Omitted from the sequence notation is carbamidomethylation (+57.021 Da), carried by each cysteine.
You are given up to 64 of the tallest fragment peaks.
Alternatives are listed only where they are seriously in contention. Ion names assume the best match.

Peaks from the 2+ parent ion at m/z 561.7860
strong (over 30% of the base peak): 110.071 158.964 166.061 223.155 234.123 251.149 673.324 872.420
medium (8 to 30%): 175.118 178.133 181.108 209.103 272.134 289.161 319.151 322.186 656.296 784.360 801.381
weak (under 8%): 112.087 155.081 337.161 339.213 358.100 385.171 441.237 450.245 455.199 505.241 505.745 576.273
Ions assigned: 251.15 = b2 | 673.32 = y6 | 872.42 = y8 | 110.07 = imm(H) | 223.16 = a2 | 322.19 = b3 | 209.10 = internal HA | 801.38 = y7 | 656.30 = y6-17 | 289.16 = y2 | 175.12 = y1 | 272.13 = y2-17 | 784.36 = y7-17 | 181.11 = internal HA-28 | 337.16 = internal HAQ | 505.75 = y9^2 iso1 | 155.08 = internal PG | 505.24 = y9^2 | 112.09 = imm(R-17) | 576.27 = y5 | 450.25 = b4 | 385.17 = internal PGTE
Leading candidate: LHAQPGTENR - 99%
Modified residues: none
Calculated mass: 1121.5578 Da
Bond coverage: 7 of 9
Specificity: one end was not made by the enzyme

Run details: Sampled organism(s): Rattus norvegicus. Sample conditions: method: nanoLC-MS/MS, data-dependent acquisition, label-free. Cleavage enzyme: trypsin.